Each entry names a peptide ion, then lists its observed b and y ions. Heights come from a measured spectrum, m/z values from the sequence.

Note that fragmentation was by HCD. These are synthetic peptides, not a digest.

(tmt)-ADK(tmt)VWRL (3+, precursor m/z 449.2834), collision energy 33
436.784; 1000 b(4)^2
529.824; 440 b(5)^2
465.808; 400 y(5)^2
387.250; 270 b(3)^2
416.234; 270 b(2)
132.102; 80 y(1)
523.321; 80 y(6)^2
301.207; 40 b(1)
474.282; 40 y(3)
573.351; 40 y(4)
288.203; 20 y(2)
773.492; 20 b(3)

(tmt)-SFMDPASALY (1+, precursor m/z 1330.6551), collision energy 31
710.338; 1000 b(4)
1036.497; 170 b(8)
595.311; 130 b(3)
965.460; 130 b(7)
1149.581; 130 b(9)
464.271; 90 b(2)
878.428; 90 b(6)
317.202; 50 b(1)
807.391; 40 b(5)
621.324; 20 y(6)

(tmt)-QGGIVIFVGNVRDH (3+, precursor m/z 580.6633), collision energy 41
585.356; 1000 b(4)
684.424; 870 b(5)
120.081; 570 immonium F
472.272; 460 b(3)
697.338; 410 y(6)
796.406; 180 y(7)
156.077; 170 y(1)
943.474; 160 y(8)
358.229; 90 b(1)
271.104; 50 y(2)
415.250; 50 b(2)
640.316; 50 y(5)
1056.558; 40 y(9)
349.172; 30 y(6)^2
526.273; 30 y(4)
398.707; 20 y(7)^2

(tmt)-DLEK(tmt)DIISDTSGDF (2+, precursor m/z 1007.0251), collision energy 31
744.422; 1000 b(9)^2
924.486; 710 b(13)^2
643.392; 430 b(7)^2
794.945; 250 b(10)^2
838.461; 210 b(11)^2
345.197; 150 b(1)
866.972; 130 b(12)^2
686.908; 110 b(8)^2
1059.609; 110 b(5)
1172.693; 60 b(6)
1285.777; 50 b(7)
281.113; 40 y(2)
458.281; 40 b(2)
166.086; 30 y(1)
425.167; 30 y(4)
526.214; 30 y(5)
728.273; 30 y(7)
944.582; 20 b(4)
338.135; 10 y(3)
841.357; 10 y(8)
1555.769; 10 y(12)

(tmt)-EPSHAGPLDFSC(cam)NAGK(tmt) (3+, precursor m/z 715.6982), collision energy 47
543.298; 1000 b(3)
359.213; 830 b(1)
340.682; 580 b(4)^2
433.297; 400 y(2)
404.711; 340 b(6)^2
680.357; 240 b(4)
504.334; 230 y(3)
376.200; 190 b(5)^2
376.276; 190 y(1)
456.266; 180 b(2)
618.377; 120 y(4)
751.394; 100 b(5)
567.293; 90 b(9)^2
808.415; 90 b(6)
453.238; 50 b(7)^2
778.408; 50 y(5)
865.440; 50 y(6)
1012.508; 20 y(7)

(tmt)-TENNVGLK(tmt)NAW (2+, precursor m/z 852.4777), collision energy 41
688.346; 1000 b(4)
844.436; 630 b(6)
574.303; 460 b(3)
460.260; 450 b(2)
787.415; 390 b(5)
331.218; 370 b(1)
917.541; 240 y(6)
747.435; 230 y(4)
957.520; 220 b(7)
714.914; 160 b(9)^2
657.893; 110 b(8)^2
860.519; 80 y(5)
1016.609; 60 y(7)
1130.652; 50 y(8)
205.097; 40 y(1)
1244.695; 40 y(9)
750.433; 30 b(10)^2
276.134; 20 y(2)

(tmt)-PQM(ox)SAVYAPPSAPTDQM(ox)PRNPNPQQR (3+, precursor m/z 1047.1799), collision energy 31
691.341; 1000 y(11)^2
1093.555; 631 b(8)
1023.992; 342 y(18)^2
175.119; 211 y(1)
859.455; 211 b(6)
1022.518; 184 b(7)
1141.043; 158 y(20)^2
553.794; 132 y(9)^2
739.385; 132 y(6)
455.282; 105 b(2)
760.386; 105 b(5)
1226.095; 105 y(22)^2
853.427; 79 y(7)
1059.511; 79 y(19)^2
1190.577; 79 y(21)^2
1381.675; 79 y(11)
1758.857; 79 b(15)
528.289; 53 y(4)
602.317; 53 b(3)
689.349; 53 b(4)
847.905; 53 y(14)^2
883.424; 53 y(15)^2
975.466; 53 y(17)^2
1269.611; 53 y(23)^2
1419.181; 53 b(24)^2
748.855; 26 y(12)^2

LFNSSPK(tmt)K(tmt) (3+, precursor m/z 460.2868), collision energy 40
415.797; 1000 y(3)^2
559.850; 630 y(6)^2
502.829; 490 y(5)^2
376.276; 390 y(1)
459.313; 380 y(4)^2
261.160; 150 b(2)
633.385; 120 y(7)^2
367.270; 90 y(2)^2
830.586; 80 y(3)
733.534; 30 y(2)
917.618; 20 y(4)
375.203; 10 b(3)

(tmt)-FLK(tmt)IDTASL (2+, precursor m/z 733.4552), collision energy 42
538.349; 1000 b(5)^2
377.239; 400 b(1)
490.323; 230 b(2)
588.873; 170 b(6)^2
624.392; 80 b(7)^2
219.134; 70 y(2)
480.836; 70 b(4)^2
976.588; 60 y(7)
847.581; 40 b(3)
1075.692; 40 b(5)
1089.672; 40 y(8)
132.102; 30 y(1)
667.908; 30 b(8)^2

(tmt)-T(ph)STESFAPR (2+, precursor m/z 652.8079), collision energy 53
175.119; 1000 y(1)
272.172; 740 y(2)
577.309; 290 y(5)
343.209; 230 y(3)
490.277; 110 y(4)
411.184; 70 b(1)
706.352; 50 y(6)
807.400; 40 y(7)
894.432; 20 y(8)

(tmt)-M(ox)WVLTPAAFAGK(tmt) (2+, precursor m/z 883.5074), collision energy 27
890.530; 1000 y(7)
876.485; 680 b(5)
991.577; 360 y(8)
662.353; 300 b(3)
775.437; 290 b(4)
1104.661; 270 y(9)
377.206; 220 b(1)
433.297; 190 y(2)
563.285; 140 b(2)
504.334; 120 y(3)
1389.809; 110 y(11)
1203.730; 90 y(10)
651.403; 80 y(4)
376.276; 70 y(1)
722.440; 70 y(5)
1115.612; 40 b(8)
1262.681; 40 b(9)

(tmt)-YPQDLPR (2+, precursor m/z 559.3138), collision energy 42
385.256; 1000 y(3)
733.372; 930 b(4)
393.234; 820 b(1)
725.394; 490 y(6)
175.119; 460 y(1)
272.172; 340 y(2)
846.456; 100 b(5)
618.345; 80 b(3)
500.283; 70 y(4)
628.341; 50 y(5)
490.286; 40 b(2)
363.201; 20 y(6)^2

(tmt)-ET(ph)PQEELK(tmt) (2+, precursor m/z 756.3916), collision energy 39
972.556; 1000 y(6)
376.276; 670 y(1)
359.213; 590 b(1)
489.360; 440 y(2)
618.402; 300 y(3)
540.227; 200 b(2)
747.445; 200 y(4)
875.504; 70 y(5)
486.782; 30 y(6)^2
1023.423; 20 b(6)